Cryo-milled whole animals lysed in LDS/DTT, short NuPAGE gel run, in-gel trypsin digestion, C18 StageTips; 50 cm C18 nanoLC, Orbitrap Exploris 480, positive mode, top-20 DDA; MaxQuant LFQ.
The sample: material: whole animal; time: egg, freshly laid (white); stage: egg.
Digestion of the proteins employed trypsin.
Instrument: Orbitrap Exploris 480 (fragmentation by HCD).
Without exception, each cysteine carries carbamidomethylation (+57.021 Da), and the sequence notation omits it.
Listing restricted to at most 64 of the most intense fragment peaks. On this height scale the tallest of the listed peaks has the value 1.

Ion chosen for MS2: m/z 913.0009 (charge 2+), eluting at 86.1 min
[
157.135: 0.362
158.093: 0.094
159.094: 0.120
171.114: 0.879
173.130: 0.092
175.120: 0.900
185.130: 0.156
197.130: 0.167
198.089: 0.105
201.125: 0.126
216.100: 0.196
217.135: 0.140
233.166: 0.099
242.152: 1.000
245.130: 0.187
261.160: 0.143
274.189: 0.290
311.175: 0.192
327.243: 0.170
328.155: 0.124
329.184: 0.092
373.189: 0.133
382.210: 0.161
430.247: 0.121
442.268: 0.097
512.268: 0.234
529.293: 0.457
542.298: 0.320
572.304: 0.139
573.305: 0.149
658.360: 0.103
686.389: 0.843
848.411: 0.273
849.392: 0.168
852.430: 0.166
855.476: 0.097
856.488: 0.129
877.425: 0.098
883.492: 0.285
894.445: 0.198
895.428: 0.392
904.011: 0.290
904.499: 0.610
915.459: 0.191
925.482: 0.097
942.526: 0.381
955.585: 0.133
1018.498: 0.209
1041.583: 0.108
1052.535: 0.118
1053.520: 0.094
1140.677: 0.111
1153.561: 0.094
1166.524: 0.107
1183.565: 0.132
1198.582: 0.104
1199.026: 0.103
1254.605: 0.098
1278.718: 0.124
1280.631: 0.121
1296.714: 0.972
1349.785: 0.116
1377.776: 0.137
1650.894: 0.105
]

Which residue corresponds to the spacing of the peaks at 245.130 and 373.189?
A residue mass of 128.059, that of glutamine (Q), matches the observed gap of 128.059.

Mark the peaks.
y1 at 175.120, y8 at 942.526, y9 at 1041.583, y12 at 1296.714, b2 at 245.130, b3 at 373.189, b4 at 529.293, b8 at 883.492, b12 at 1278.718, b13 at 1377.776, b15 at 1650.894, y1-NH3 at 158.093, y15-H2O^2+ at 855.476, b4-NH3 at 512.268, a2 at 217.135, a13 at 1349.785, precursor-H2O^2+ at 904.011, precursor-NH3^2+ at 904.499, Imm-W at 159.094

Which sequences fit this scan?
  PFQRPASVPIGQVWSR	secure